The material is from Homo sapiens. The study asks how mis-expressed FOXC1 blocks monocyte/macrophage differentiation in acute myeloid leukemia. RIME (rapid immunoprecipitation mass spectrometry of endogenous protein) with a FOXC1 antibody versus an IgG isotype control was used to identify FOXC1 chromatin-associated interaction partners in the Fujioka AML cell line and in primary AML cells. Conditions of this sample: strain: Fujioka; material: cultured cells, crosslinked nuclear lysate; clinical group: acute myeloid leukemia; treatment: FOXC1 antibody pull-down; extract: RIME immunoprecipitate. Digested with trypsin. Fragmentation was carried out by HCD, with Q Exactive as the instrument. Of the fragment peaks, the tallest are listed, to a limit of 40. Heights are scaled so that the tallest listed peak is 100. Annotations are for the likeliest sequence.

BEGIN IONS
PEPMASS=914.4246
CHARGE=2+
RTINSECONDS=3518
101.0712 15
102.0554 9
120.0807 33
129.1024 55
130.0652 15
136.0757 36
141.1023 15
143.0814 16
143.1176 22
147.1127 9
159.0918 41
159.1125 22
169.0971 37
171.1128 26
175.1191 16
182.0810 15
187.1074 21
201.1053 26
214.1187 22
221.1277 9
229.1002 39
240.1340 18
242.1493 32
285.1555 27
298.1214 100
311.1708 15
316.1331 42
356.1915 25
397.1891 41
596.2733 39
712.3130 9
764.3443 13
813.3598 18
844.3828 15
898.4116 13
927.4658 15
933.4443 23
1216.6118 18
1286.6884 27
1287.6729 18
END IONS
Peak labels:
| m/z | ion |
|---|---|
| 182.0810 | y1 +Y |
| 596.2733 | y5 |
| 143.0814 | b2 +AA |
| 214.1187 | b3 +A |
| 285.1555 | b4 +A |
| 356.1915 | b5 +A |
| 933.4443 | b12 |
| 298.1214 | PMS-H2O internal |
| 316.1331 | PMS internal |
| 397.1891 | MPAP internal |
| 136.0757 | Y immonium |
Peptide call: AAAAAAGGGYTAMPAPMSVY - 90%
PTMs: none; Calculated monoisotopic mass: 1826.8331 Da; Precursor mass error: +0.8 ppm; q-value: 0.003; Protein: Forkhead box protein C1 (FOXC1, Q12948); Precursor neutral mass: 1826.835 Da; Termini: one end was not made by the enzyme; Order taken from the database: A6-A12, M13-A15, P16-V19